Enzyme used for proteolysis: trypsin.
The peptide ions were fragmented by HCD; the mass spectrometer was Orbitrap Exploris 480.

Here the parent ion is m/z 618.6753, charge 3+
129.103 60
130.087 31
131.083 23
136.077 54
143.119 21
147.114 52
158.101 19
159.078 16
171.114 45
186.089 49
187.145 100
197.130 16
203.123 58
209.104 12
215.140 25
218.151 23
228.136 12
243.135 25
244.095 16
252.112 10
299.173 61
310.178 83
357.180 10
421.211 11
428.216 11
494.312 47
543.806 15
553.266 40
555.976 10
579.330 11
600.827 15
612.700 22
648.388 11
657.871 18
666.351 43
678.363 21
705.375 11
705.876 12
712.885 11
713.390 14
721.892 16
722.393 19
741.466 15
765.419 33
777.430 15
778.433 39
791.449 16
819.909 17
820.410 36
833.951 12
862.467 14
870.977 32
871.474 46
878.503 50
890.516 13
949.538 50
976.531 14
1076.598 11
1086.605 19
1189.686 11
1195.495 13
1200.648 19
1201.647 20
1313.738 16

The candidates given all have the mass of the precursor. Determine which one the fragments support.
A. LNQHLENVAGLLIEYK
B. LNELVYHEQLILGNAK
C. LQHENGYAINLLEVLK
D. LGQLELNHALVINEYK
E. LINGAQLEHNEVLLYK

(D)

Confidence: 99%
Matched peaks:
147.11  y1
310.18  y2
553.27  y4
666.35  y5
765.42  y6
878.50  y7
949.54  y8
1086.61  y9
543.81  y9^2
1200.65  y10
600.83  y10^2
1313.74  y11
721.89  y12^2
778.43  y13^2
870.98  y15^2
171.11  b2
299.17  b3
976.53  b9
129.10  y1-H2O
130.09  y1-NH3
421.21  y3-H2O
712.89  y12-H2O^2
833.95  y14-NH3^2
862.47  y15-NH3^2
143.12  a2
186.09  internal-GQ
209.10  internal-HA
215.14  internal-LE-CO
228.14  internal-LN
243.14  internal-LE
244.10  internal-NE
252.11  internal-NH
357.18  internal-ELN
428.22  internal-GQLE
136.08  Imm-Y
713.39  y12-H2O^2 iso1
722.39  y12^2 iso1
871.47  y15^2 iso1
1201.65  y10 iso1